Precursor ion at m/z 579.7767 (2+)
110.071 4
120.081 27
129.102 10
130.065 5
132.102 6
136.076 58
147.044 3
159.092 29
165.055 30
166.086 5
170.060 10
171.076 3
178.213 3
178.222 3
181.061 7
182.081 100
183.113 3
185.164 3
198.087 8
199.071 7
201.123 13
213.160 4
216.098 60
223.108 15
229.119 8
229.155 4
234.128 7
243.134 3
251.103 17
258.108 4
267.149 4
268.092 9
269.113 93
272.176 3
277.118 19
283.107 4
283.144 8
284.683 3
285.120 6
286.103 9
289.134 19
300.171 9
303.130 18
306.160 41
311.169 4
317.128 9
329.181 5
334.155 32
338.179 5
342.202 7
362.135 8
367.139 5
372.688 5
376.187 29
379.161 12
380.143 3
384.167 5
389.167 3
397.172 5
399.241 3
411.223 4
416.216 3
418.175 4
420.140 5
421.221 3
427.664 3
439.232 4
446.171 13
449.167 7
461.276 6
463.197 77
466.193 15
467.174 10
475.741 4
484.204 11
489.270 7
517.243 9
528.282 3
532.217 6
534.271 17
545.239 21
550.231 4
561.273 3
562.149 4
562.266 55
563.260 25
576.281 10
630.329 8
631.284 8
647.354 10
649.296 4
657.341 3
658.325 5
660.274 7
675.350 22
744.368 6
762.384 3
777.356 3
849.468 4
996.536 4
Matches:
#1 WFEVISQSY | 99%
Theoretical neutral mass: 1157.5393 Da
Share of listed intensity explained: 67%
Bond coverage: 7 of 8
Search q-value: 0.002
Protein: Nicotinamide N-methyltransferase (NNMT, P40261)
Species: Homo sapiens
Measured neutral mass: 1157.539 Da
Order taken from the database: W1-F2
Peak annotations: 182.081 = y1+, 269.113 = y2+, 397.172 = y3+, 484.204 = y4+, 334.155 = b2+, 463.197 = b3+, 562.266 = b4+, 675.350 = b5+, 762.384 = b6+, 251.103 = y2-H2O+, 379.161 = y3-H2O+, 380.143 = y3-NH3+, 466.193 = y4-H2O+, 467.174 = y4-NH3+, 657.341 = b5-H2O+, 744.368 = b6-H2O+, 306.160 = a2+, 534.271 = a4+, 647.354 = a5+, 183.113 = internal IS-H2O, 185.164 = internal VI-CO, 198.087 = internal SQ-H2O, 201.123 = internal IS, 213.160 = internal VI, 216.098 = internal SQ, 229.119 = internal EV, 277.118 = internal FE, 285.120 = internal SQS-H2O, 303.130 = internal SQS, 311.169 = internal ISQ-H2O, 329.181 = internal ISQ, 342.202 = internal EVI, 376.187 = internal FEV, 416.216 = internal ISQS, 489.270 = internal FEVI, 120.081 = imm(F), 136.076 = imm(Y), 159.092 = imm(W)

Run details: Organism: Homo sapiens. The workflow contained no protease digestion step. These are HCD spectra acquired on Orbitrap Fusion Lumos.